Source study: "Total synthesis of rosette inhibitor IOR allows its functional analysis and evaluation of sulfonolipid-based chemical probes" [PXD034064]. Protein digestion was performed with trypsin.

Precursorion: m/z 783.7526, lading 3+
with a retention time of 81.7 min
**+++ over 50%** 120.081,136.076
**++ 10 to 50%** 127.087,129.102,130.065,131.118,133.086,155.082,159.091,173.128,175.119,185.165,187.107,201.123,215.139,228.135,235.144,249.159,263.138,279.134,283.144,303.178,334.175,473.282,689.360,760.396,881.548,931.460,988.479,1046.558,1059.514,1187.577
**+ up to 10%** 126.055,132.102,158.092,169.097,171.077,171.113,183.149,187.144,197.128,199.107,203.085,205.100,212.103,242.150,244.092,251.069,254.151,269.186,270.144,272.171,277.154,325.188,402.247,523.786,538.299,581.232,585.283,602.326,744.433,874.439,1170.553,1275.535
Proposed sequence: YVALTTLLSTVQAGGNASEAVQR
Conf.: confident
PTMs: none
Chemical formula: C101H169N29O35
Precursor error: +1.0 ppm
Matched intensity: 54%
Backbone bonds with an ion: 14 of 22
Organism: Salpingoeca rosetta
Annotation: immonium Y (136.076); y1-NH3 (158.092); internal VA (171.113); internal LS-CO (173.128); y1 (175.119); internal LT-CO (187.144); internal LT-H2O (197.128); internal LS (201.123); internal LT (215.139); internal VQ (228.135); a2 (235.144); b2 (263.138); y2 (303.178); b3 (334.175); y3 (402.247); y4 (473.282); y12-H2O++ (585.283); y5 (602.326); y6 (689.360); b7-H2O (744.433); y7 (760.396); y8 (874.439); y9 (931.460); y10 (988.479); y11 (1059.514); y12-NH3 (1170.553); y12 (1187.577)